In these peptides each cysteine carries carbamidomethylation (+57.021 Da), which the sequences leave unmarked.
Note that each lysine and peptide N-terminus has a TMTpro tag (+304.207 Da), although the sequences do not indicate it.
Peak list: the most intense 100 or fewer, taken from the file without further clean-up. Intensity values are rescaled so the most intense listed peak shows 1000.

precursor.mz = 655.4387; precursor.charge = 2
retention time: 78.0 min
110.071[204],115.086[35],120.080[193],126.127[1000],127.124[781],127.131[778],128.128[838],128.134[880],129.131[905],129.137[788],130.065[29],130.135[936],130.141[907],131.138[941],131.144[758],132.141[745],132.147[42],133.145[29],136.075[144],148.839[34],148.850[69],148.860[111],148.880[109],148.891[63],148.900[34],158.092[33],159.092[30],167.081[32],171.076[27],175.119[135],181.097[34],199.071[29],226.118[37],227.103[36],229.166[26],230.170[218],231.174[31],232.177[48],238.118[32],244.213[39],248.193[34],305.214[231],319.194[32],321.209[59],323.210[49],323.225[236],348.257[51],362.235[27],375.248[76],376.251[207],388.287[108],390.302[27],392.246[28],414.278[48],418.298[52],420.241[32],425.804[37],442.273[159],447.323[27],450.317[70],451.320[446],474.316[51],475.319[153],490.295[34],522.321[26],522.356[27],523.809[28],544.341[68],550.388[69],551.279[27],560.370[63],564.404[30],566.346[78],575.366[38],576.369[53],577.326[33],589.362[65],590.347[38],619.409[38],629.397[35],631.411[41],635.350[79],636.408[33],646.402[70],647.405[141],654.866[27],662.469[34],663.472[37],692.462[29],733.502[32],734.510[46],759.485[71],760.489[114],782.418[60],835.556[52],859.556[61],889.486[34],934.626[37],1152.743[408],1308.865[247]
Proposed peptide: AVTALVK (firm)
Mods: only the fixed ones; Elemental formula: C48[13C]14H110N10[15N]4O15; Matched intensity: 72%; Backbone bonds with an ion: 6 of 6; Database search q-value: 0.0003; Source protein: Importin-9 (Ipo9, Q91YE6); Protein positions: 271-277; Taxon: Mus musculus; Stretches of unproven order: none
Peaks accounted for: 126.127 is reporter ion | 127.124 is reporter ion | 127.131 is reporter ion | 128.128 is reporter ion | 128.134 is reporter ion | 129.131 is reporter ion | 129.137 is reporter ion | 130.135 is reporter ion | 130.141 is reporter ion | 131.138 is reporter ion | 131.144 is reporter ion | 132.141 is reporter ion | 132.147 is reporter ion | 133.145 is reporter ion | 305.214 is tag ion | 348.257 is a1 | 376.251 is b1 | 447.323 is a2 | 451.320 is y1 | 475.319 is b2 | 550.388 is y2 | 576.369 is b3 | 619.409 is a4 | 629.397 is b4-H2O | 647.405 is b4 | 663.472 is y3 | 734.510 is y4 | 760.489 is b5 | 835.556 is y5 | 859.556 is b6 | 934.626 is y6

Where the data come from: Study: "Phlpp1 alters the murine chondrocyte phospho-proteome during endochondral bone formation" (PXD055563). The sample derives from Mus musculus. Experimental condition: material: chondrocytes; extract: total protein (unenriched); fraction: 06. Digestion protease: trypsin. The spectra were recorded on Orbitrap Fusion Lumos.